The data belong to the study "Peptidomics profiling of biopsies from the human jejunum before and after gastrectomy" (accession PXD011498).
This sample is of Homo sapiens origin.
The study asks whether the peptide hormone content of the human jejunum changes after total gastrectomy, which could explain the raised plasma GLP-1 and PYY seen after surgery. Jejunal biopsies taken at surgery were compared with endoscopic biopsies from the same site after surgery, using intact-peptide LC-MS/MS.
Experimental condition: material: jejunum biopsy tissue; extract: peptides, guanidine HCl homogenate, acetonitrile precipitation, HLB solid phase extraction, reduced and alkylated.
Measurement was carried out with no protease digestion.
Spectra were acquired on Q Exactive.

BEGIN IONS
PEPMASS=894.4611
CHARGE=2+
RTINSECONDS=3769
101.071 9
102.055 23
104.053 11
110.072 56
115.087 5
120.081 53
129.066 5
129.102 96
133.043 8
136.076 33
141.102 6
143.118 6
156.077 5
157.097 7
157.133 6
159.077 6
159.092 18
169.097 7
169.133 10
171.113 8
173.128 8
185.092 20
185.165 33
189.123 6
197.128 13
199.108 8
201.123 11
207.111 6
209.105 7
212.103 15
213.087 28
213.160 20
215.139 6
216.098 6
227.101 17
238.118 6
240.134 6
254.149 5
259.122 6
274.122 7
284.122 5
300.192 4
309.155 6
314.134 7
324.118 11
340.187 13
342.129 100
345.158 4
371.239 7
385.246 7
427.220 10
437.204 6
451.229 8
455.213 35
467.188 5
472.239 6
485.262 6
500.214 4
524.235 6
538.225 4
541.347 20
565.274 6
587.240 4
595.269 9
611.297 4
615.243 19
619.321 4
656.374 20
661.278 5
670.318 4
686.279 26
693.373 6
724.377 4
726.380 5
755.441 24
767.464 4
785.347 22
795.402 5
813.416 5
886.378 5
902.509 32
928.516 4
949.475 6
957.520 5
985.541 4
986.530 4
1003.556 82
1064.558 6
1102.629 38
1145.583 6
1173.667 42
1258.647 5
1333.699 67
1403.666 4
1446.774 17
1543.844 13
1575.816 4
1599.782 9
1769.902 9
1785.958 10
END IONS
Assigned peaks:
189.123,y2 +IG
385.246,y4 +PV
541.347,y5 +R
656.374,y6 +D
755.441,y7 +V
902.509,y8 +F
1003.556,y9 +T
1102.629,y10 +V
1173.667,y11 +A
1333.699,y12 +C[Carbamidomethyl]
1446.774,y13 +L
1575.816,y14 +E
213.087,b2 +DP
342.129,b3 +E
455.213,b4 +L
615.243,b5 +C[Carbamidomethyl]
686.279,b6 +A
785.347,b7 +V
1403.666,b12
1599.782,b14 +PV
171.113,y2-H2O
985.541,y9-H2O
986.530,y9-NH3
324.118,b3-H2O
437.204,b4-H2O
185.092,a2
314.134,a3
427.220,a4
169.133,internal PV-CO
173.128,internal VT-CO
185.165,internal VI-CO
197.128,internal PV
199.108,internal PE-CO
201.123,internal VT
213.160,internal VI
227.101,internal PE
274.122,internal LC[Carbamidomethyl]
340.187,internal PEL
345.158,internal LC[Carbamidomethyl]A
500.214,internal PELC[Carbamidomethyl]
670.318,internal PELC[Carbamidomethyl]AV
102.055,imm(E)
120.081,imm(F)
133.043,imm(C(cam))
First choice: DPELC[Carbamidomethyl]AVTFVDRPVIG - 90%
Formula: C79H126N20O25S; Calculated monoisotopic mass: 1786.8924 Da; Backbone bonds with an ion: 12 of 15; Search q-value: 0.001; Observed mass: 1786.908 Da